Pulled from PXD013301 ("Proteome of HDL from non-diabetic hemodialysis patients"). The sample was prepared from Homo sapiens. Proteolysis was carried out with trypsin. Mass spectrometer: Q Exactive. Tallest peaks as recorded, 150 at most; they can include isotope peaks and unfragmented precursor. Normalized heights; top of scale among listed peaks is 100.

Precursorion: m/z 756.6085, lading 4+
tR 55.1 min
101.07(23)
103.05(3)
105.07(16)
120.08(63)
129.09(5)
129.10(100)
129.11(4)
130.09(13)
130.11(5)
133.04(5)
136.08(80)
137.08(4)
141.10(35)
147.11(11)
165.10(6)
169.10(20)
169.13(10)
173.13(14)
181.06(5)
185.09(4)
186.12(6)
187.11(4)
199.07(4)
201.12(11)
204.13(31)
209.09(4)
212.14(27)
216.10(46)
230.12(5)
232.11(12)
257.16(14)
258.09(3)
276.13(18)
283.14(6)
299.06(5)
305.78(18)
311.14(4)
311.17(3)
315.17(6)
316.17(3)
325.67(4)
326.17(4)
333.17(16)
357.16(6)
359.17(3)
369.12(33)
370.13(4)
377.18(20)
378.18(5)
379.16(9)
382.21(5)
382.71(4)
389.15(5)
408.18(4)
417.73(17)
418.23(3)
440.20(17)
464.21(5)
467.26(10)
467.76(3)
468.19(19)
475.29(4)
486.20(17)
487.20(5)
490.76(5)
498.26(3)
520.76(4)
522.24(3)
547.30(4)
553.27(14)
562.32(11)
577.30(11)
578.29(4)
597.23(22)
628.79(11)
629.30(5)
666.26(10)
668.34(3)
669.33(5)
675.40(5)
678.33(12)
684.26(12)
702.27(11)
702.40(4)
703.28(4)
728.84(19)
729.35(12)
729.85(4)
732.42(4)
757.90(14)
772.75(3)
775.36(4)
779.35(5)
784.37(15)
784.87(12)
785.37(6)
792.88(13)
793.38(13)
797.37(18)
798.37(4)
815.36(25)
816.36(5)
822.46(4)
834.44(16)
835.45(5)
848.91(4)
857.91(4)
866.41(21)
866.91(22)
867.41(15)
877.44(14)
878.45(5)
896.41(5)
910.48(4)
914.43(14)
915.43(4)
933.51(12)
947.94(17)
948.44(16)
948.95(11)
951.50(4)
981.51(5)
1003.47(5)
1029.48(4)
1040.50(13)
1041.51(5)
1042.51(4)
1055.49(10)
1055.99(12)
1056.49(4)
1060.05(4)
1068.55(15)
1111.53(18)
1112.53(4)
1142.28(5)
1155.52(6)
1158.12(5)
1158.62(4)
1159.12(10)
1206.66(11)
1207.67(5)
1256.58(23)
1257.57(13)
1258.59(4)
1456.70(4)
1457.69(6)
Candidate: EPC(cam)VESLVSQYFQTVTDYGKDLME(cam)K [0.65] / EPC(cam)VESLVSQYFQTVTDYGKDLMEK(cam) [0.05]
Observed mass: 3022.405 Da
Annotation (best match): y1-H2O at 129.10 | Imm-Y at 136.08 | Imm-F at 120.08 | SQ internal at 216.10 | b3-H2O at 369.12 | b7 at 815.36 | Imm-Q at 101.07 | y10 at 1256.58 | y14^2 isotope at 866.91 | b5-H2O at 597.23 | y14^2 at 866.41 | VS-H2O internal at 169.10 | FQT internal at 377.18 | b4-H2O at 468.19 | y12^2 at 728.84 | FQ internal at 276.13 | y15^2 at 947.94 | b4 at 486.20 | y2 at 333.17 | y15^2 isotope at 948.44 | y13-NH3^2 at 784.37 | y14^2 2nd isotope at 867.41 | SL-CO internal at 173.13 | y7 at 877.44 | b8 at 914.43 | y13^2 isotope at 793.38 | y1-NH3 at 130.09 | y8 at 1040.50 | y13^2 at 792.88 | b6-H2O at 684.26 | y11^2 at 678.33 | y13-NH3^2 isotope at 784.87 | y17^2 isotope at 1055.99 | y15^2 2nd isotope at 948.95 | b6 at 702.27 | y1 at 147.11 | SL internal at 201.12 | y10^2 at 628.79 | y4 at 577.30 | y17^2 at 1055.49 | SQY internal at 379.16 | y13-NH3^2 2nd isotope at 785.37 | y9 at 1155.52 | y2-H2O at 315.17 | PC(cam)V internal at 357.16 | GK internal at 186.12 | YF-CO internal at 283.14 | y12 isotope at 1457.69 | b8-H2O at 896.41 | b7 isotope at 816.36 | FQT internal isotope at 378.18 | y7 isotope at 878.45 | y11-H2O^2 at 669.33 | y3 at 464.21 | y8 isotope at 1041.51 | C(cam)VE internal at 389.15 | Imm-C(cam) at 133.04 | y1-H2O isotope at 130.11 | b4 isotope at 487.20 | y16-NH3^2 at 1003.47 | b3-H2O isotope at 370.13 | y17^2 2nd isotope at 1056.49 | Imm-Y isotope at 137.08 | y12 at 1456.70 | YF internal at 311.14 | y8^2 at 520.76 | b2-H2O at 209.09 | VS internal at 187.11 | y8 2nd isotope at 1042.51 | b6 isotope at 703.28 | b8 isotope at 915.43 | FQT-H2O internal at 359.17